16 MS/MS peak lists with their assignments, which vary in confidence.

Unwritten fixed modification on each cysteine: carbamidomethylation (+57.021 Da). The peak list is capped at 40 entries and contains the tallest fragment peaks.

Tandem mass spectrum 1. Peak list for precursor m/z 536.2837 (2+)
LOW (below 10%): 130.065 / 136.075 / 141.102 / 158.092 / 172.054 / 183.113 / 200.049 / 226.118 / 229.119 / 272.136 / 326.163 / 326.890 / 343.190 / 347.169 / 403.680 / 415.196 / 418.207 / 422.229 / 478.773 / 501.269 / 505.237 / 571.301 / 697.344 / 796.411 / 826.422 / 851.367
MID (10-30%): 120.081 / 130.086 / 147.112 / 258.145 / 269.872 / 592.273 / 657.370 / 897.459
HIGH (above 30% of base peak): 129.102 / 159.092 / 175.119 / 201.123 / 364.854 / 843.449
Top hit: DLWRPQEK - high
Interpreted peaks: 129.102 (y_1-H2O), 130.086 (y_1-NH3), 147.112 (y_1), 159.092 (imm. W), 201.123 (a_2), 226.118 (internal PQ), 229.119 (b_2), 258.145 (y_2-H2O), 326.163 (b_5-NH3 2+), 343.190 (internal WR), 415.196 (b_3), 422.229 (y_6 2+), 478.773 (y_7 2+), 501.269 (y_4), 571.301 (b_4), 657.370 (y_5), 796.411 (b_6), 826.422 (y_6-NH3), 843.449 (y_6)

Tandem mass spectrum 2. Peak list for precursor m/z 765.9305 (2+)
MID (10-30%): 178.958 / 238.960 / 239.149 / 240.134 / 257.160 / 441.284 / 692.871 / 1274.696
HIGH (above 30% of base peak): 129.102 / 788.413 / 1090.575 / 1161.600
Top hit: KQIASSKPTGSEGLK - fairly high
Interpreted peaks: 129.102 (y_1-H2O), 239.149 (b_2-H2O), 240.134 (b_2-NH3), 257.160 (b_2), 441.284 (b_4), 692.871 (b_14 2+), 788.413 (y_8), 1090.575 (y_11), 1161.600 (y_12), 1274.696 (y_13)

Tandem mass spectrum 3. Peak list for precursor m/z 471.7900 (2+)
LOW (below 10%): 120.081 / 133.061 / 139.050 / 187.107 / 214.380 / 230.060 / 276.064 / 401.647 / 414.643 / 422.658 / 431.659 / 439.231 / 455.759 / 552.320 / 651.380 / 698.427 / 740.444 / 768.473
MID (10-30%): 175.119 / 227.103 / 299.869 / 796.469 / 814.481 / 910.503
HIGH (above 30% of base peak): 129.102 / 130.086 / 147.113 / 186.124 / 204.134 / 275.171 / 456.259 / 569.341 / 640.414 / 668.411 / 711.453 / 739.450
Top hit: RAVELVAGK - high
Interpreted peaks: 129.102 (y_1-H2O), 130.086 (y_1-NH3), 147.113 (y_1), 186.124 (y_2-H2O), 187.107 (y_2-NH3), 204.134 (y_2), 275.171 (y_3), 439.231 (b_4-NH3), 456.259 (b_4), 552.320 (b_5-NH3), 569.341 (b_5), 640.414 (a_6), 651.380 (b_6-NH3), 668.411 (b_6), 711.453 (a_7), 739.450 (b_7), 768.473 (a_8), 796.469 (b_8)

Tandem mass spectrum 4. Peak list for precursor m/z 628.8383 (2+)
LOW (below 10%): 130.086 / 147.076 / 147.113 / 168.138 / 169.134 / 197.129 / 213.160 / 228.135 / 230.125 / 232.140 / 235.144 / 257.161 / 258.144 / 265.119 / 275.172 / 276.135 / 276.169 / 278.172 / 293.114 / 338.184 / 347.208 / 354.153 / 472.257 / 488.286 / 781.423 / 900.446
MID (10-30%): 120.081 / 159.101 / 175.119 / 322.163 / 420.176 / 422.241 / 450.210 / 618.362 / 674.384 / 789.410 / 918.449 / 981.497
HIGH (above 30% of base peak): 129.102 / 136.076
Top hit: FKAEYPVFQK - high
Interpreted peaks: 120.081 (imm. F), 129.102 (y_1-H2O), 130.086 (y_1-NH3), 136.076 (imm. Y), 147.113 (y_1), 257.161 (y_2-H2O), 258.144 (y_2-NH3), 275.172 (y_2), 276.169 (b_2), 347.208 (b_3), 422.241 (y_3), 472.257 (internal PVFQ), 618.362 (y_5), 781.423 (y_6), 981.497 (y_8)

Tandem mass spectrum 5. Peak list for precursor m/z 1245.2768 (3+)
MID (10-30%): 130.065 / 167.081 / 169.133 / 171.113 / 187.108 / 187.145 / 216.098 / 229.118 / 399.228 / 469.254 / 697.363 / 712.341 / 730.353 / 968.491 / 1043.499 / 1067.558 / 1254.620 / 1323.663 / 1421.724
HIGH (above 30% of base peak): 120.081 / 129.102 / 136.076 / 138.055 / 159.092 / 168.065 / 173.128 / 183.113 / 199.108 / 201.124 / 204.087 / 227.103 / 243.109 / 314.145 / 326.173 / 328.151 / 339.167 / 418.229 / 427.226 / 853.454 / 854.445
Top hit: no reliable match

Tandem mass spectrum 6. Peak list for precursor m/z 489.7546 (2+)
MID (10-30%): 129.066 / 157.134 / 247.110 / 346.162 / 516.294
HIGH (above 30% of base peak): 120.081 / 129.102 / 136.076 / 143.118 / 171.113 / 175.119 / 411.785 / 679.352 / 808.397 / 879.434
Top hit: VAEYNNIR - fairly high
Interpreted peaks: 136.076 (imm. Y), 143.118 (a_2), 171.113 (b_2), 175.119 (y_1), 516.294 (y_4), 679.352 (y_5), 808.397 (y_6), 879.434 (y_7)

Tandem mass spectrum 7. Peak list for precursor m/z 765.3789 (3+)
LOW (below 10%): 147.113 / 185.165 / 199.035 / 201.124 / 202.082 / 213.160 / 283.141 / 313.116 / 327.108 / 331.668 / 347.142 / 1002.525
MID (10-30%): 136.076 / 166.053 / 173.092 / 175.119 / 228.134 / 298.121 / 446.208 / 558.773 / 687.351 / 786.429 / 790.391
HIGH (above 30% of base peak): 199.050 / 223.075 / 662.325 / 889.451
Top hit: unassigned

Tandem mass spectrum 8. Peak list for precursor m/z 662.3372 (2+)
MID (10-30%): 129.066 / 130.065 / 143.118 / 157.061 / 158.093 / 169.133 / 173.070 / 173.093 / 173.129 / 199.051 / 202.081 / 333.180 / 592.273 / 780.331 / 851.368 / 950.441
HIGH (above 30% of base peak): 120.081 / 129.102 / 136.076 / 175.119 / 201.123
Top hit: no peptide assigned

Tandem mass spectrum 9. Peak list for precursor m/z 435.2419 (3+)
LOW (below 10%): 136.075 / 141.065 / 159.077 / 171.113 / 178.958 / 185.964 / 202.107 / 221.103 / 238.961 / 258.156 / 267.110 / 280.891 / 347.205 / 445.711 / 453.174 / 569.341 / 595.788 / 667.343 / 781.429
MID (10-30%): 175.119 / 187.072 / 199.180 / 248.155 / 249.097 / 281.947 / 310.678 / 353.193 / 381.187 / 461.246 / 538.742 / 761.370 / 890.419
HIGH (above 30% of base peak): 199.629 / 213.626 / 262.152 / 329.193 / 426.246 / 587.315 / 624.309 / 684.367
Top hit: not identified

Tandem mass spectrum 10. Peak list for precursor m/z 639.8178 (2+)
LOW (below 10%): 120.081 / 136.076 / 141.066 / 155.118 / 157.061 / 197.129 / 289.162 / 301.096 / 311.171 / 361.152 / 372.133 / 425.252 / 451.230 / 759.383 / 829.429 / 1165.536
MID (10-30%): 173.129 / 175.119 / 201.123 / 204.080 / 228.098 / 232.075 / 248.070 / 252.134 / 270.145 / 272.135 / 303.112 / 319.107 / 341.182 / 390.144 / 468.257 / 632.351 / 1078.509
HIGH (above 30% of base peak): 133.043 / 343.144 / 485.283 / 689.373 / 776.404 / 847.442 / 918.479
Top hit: no confident match

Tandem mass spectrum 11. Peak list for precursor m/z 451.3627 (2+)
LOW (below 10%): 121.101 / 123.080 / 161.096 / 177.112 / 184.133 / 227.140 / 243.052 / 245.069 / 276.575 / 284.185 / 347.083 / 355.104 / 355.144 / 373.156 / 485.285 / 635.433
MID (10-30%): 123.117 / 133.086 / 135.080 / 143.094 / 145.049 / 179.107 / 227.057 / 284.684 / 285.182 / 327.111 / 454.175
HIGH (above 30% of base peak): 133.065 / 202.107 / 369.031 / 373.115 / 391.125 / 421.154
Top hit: not identified

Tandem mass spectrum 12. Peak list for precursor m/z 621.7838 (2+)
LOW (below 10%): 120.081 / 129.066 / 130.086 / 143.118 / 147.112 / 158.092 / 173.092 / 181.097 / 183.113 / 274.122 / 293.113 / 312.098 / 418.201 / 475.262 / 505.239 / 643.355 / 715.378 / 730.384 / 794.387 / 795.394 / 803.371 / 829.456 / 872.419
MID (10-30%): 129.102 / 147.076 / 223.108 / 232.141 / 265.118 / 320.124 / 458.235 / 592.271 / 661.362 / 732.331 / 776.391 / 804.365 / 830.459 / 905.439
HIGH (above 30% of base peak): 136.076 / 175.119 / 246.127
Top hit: no confident match

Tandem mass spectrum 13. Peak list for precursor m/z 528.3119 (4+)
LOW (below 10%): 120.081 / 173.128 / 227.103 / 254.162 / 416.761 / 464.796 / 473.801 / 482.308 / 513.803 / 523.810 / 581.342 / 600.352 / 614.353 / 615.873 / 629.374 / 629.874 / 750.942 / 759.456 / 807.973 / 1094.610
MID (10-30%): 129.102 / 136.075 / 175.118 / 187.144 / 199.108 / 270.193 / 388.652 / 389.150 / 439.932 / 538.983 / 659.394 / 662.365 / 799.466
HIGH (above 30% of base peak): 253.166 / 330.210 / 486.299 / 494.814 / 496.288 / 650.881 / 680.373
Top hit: no reliable match

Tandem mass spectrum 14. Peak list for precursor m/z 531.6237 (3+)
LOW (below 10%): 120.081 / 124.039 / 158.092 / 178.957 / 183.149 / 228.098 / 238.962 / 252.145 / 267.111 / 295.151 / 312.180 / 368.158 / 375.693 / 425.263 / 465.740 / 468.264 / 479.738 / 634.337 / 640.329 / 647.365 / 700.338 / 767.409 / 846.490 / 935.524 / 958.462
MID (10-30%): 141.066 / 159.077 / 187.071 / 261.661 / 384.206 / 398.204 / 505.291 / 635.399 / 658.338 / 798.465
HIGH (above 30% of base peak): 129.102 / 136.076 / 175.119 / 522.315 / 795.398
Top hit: GEIKTEHYLPIHR - high
Interpreted peaks: 136.076 (imm. Y), 158.092 (y_1-NH3), 159.077 (a_2), 175.119 (y_1), 187.071 (b_2), 261.661 (y_4 2+), 267.111 (internal EH), 295.151 (y_2-NH3), 312.180 (y_2), 368.158 (internal TEH), 398.204 (b_7 2+), 425.263 (y_3), 468.264 (y_7 2+), 479.738 (b_8 2+), 505.291 (y_4-NH3), 522.315 (y_4), 635.399 (y_5), 640.329 (b_6-H2O), 647.365 (y_10 2+), 658.338 (b_6), 767.409 (a_7), 795.398 (b_7), 798.465 (y_6), 935.524 (y_7), 958.462 (b_8)

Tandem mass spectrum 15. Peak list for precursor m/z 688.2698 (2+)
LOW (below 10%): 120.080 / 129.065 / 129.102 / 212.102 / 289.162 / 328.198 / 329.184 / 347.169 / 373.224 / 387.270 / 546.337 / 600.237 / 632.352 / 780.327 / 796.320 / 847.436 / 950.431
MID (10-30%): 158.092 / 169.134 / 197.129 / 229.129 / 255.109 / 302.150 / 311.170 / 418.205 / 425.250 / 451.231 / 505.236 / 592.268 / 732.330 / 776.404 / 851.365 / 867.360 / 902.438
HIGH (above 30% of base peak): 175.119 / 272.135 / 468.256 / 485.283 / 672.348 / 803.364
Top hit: no confident match

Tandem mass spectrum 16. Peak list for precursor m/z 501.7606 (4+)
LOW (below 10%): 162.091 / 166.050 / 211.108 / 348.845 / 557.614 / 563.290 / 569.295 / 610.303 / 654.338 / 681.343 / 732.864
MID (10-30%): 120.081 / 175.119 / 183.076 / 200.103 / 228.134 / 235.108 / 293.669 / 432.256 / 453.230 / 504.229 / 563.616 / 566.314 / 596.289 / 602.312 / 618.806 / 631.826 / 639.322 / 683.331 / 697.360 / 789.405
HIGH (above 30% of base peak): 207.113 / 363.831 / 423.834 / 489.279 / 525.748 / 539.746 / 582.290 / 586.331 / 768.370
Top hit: no reliable match

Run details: Organism of origin: Arabidopsis thaliana. Recorded for this sample: material: seedlings; time: 10 days growth; medium: liquid half-strength Murashige and Skoog with 1% sucrose; extract: microsomal fraction, anti-GFP immunoprecipitation. For digestion, trypsin was used. Acquired on Q Exactive HF with HCD.